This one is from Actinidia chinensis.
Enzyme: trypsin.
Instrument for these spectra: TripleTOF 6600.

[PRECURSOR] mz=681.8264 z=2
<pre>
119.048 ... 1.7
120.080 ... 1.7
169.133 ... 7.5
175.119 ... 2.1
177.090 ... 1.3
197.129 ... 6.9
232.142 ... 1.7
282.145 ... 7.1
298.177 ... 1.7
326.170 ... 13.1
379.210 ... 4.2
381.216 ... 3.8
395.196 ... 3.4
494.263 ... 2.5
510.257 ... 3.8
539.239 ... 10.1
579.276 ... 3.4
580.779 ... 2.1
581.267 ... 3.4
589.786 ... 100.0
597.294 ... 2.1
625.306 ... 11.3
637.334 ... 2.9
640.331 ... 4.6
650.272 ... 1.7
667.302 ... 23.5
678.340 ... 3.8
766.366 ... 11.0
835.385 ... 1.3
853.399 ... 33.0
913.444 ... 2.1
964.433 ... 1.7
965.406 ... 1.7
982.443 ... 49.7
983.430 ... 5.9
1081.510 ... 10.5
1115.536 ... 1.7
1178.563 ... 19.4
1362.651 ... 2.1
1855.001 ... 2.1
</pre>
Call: [+42.0106]-AAPVESVQC[+57.0215]FGR
Confidence in the match: secure, 99%
Molecular formula: C58H91N17O19S
Monoisotopic mass: 1361.6398 Da
Mass error: -1.1 ppm
Intensity explained: 93%
Backbone bonds with an ion: 11 of 11
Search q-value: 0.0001
Order taken from the database: none
Ion assignments: 120.08 [imm. F]; 169.13 [int. PV-28]; 175.12 [y1]; 197.13 [int. PV]; 232.14 [y2]; 282.15 [b3]; 326.17 [int. PVE]; 379.21 [y3]; 381.22 [b4]; 510.26 [b5]; 539.24 [y4]; 579.28 [b6-18]; 580.78 [y10-18^2+]; 581.27 [y10-17^2+]; 589.79 [y10^2+]; 597.29 [b6]; 625.31 [y11^2+]; 640.33 [int. PVESVQ]; 650.27 [y5-17]; 667.30 [y5]; 678.34 [b7-18]; 766.37 [y6]; 835.39 [y7-18]; 853.40 [y7]; 964.43 [y8-18]; 965.41 [y8-17]; 982.44 [y8]; 1081.51 [y9]; 1178.56 [y10]; 1362.65 [p]